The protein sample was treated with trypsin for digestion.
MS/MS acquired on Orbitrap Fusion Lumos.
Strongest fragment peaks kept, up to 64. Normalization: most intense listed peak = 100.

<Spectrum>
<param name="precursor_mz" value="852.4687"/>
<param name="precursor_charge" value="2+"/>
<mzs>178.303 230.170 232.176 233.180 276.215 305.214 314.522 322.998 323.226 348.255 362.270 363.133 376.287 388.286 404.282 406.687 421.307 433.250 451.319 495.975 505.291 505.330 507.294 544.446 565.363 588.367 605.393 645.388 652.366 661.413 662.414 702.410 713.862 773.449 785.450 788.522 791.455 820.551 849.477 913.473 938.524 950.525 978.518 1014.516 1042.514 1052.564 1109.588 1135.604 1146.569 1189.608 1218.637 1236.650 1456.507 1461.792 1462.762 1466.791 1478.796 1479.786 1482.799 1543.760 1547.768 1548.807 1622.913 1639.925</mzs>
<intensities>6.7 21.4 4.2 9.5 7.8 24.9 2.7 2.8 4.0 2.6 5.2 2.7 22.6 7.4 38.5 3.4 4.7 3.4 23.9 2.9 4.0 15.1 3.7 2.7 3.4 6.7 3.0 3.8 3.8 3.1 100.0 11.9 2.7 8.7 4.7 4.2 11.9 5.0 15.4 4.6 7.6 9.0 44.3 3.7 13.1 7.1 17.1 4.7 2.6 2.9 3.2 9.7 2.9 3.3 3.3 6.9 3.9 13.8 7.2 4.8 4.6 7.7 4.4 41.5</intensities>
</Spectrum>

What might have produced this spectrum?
{"(tmtpro)-VTM(ox)NFEPNK(tmtpro)": "99%"}

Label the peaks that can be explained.
- 662.414: y3
- 978.518: b6-CH4SO
- 404.282: b1
- 305.214: intact tag
- 451.319: y1
- 376.287: a1
- 849.477: b5-CH4SO
- 505.330: b2
- 1042.514: b6
- 791.455: y4
- 702.410: b4-CH4SO
- 1236.650: y8-CH4SO
- 773.449: y4-H2O
- 938.524: y5
- 1052.564: y6
- 588.367: b3-CH4SO
- 1135.604: y7-CH4SO
- 913.473: b5
- 645.388: y3-NH3
- 652.366: b3
- 1014.516: a6
- 565.363: y2
- 1189.608: b8-CH4SO
- 363.133: TM(ox)N internal

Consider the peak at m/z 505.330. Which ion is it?
m/z 505.330 is b2: the first 2 residues (VT), charge 1+.

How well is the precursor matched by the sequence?
Using the theoretical m/z of 852.4677, one obtains an error of +1.1 ppm.